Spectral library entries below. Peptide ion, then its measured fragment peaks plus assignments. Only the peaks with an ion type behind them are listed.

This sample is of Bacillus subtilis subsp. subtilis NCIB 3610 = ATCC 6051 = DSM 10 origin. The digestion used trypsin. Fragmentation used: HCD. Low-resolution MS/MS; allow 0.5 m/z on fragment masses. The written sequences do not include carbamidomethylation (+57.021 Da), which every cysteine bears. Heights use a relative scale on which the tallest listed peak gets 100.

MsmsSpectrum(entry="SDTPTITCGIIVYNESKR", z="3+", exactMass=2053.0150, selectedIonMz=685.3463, peak_list=[(203.15,71,"b2"),(260.21,55,"y4 2+"),(390.23,19,"y3"),(504.93,22,"y8 2+"),(584.41,58,"y15 3+"),(633.23,36,"y5"),(720.31,69,"y12 2+"),(796.29,87,"y6"),(797.28,29,"y6 iso1"),(876.09,100,"y15 2+"),(895.36,69,"y7"),(896.30,25,"y7 iso1"),(1008.44,51,"y8"),(1178.67,25,"y10")])
Confidence in the match: very strong, 99%

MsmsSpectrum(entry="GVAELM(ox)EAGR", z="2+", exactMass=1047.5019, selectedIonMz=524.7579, peak_list=[(215.12,15,"y2-NH3"),(228.10,51,"b3"),(232.17,31,"y2"),(286.12,18,"y3-NH3"),(290.17,17,"y5 2+"),(303.19,50,"y3"),(329.23,19,"a4"),(346.69,37,"y6 2+"),(357.16,20,"b4"),(432.27,83,"y4"),(446.84,16,"y8 2+"),(515.52,75,"p-H2O 2+"),(579.13,100,"y5"),(580.24,17,"y5 iso1"),(692.26,100,"y6"),(693.34,28,"y6 iso1"),(799.38,13,"b8-H2O"),(821.28,56,"y7"),(822.21,20,"y7 iso1"),(892.39,91,"y8"),(893.41,24,"y8 iso1")])
Confidence in the match: very strong, 99%